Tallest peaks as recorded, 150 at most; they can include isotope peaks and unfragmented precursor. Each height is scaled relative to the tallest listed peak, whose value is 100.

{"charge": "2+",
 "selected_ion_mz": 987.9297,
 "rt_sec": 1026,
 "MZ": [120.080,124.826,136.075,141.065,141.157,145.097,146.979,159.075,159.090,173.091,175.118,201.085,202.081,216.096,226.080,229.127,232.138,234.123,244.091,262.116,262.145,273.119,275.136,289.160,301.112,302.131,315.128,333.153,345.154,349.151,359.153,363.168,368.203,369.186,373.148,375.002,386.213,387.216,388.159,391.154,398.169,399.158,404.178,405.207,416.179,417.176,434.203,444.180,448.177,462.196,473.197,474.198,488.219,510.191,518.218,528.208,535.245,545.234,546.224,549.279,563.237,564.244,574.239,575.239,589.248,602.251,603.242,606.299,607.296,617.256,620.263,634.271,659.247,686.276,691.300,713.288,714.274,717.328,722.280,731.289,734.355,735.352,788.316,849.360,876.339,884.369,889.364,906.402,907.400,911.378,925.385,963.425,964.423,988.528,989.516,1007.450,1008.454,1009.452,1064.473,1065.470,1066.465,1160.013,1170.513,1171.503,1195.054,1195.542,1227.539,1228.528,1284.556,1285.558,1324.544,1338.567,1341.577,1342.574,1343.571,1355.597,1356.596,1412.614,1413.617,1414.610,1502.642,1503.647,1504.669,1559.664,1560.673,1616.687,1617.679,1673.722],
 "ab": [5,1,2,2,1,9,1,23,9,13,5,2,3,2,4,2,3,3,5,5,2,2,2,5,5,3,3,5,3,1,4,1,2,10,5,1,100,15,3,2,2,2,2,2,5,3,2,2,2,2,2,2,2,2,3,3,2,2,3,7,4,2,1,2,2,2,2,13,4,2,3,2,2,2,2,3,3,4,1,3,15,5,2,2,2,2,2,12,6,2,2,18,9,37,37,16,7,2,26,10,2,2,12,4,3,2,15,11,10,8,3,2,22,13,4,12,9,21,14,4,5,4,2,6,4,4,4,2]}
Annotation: [(175.118, "y1"), (232.138, "y2"), (289.160, "y3"), (386.213, "y4"), (549.279, "y5"), (606.299, "y6"), (734.355, "y7"), (906.402, "y8"), (963.425, "y9"), (1064.473, "y10"), (1227.539, "y11"), (1341.577, "y12"), (1412.614, "y13"), (1559.664, "y14"), (1673.722, "y15"), (173.091, "b2"), (302.131, "b3"), (416.179, "b4"), (563.237, "b5"), (634.271, "b6"), (911.378, "b8"), (368.203, "y4-H2O"), (369.186, "y4-NH3"), (717.328, "y7-NH3"), (889.364, "y8-NH3"), (1324.544, "y12-NH3"), (398.169, "b4-H2O"), (545.234, "b5-H2O"), (546.224, "b5-NH3"), (617.256, "b6-NH3"), (731.289, "b7-NH3"), (145.097, "a2"), (535.245, "a5"), (141.065, "internal-TG-H2O"), (159.075, "internal-TG"), (201.085, "internal-AE"), (216.096, "internal-EN-CO"), (226.080, "internal-EN-H2O"), (234.123, "internal-NF-CO"), (244.091, "internal-EN"), (262.116, "internal-NF"), (273.119, "internal-D[Carbamidomethyl]Q-CO"), (301.112, "internal-D[Carbamidomethyl]Q"), (315.128, "internal-AEN"), (333.153, "internal-NFA"), (349.151, "internal-ANY"), (462.196, "internal-AENF"), (120.080, "F immonium"), (136.075, "Y immonium"), (387.216, "y4+i"), (564.244, "b5+i"), (735.352, "y7+i"), (907.400, "y8+i"), (964.423, "y9+i"), (1065.470, "y10+i"), (1066.465, "y10+2i"), (1342.574, "y12+i"), (1343.571, "y12+2i"), (1413.617, "y13+i"), (1414.610, "y13+2i"), (1560.673, "y14+i")]
Candidates:
1. TAENFANYTGD[Carbamidomethyl]QGYPGGR (75%)
2. TAE[Carbamidomethyl]NFANYTGDQGYPGGR (5%)
3. [Carbamidomethyl]-TAENFANYTGDQGYPGGR (5%)
Measured neutral mass: 1973.845 Da

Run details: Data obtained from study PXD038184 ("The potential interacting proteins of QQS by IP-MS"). The sample was sourced from Arabidopsis thaliana. Recorded for this sample: material: anthers; time: flower stage 12-15; extract: immunoprecipitate. The digestion used trypsin. Instrument: LTQ; fragmentation: HCD.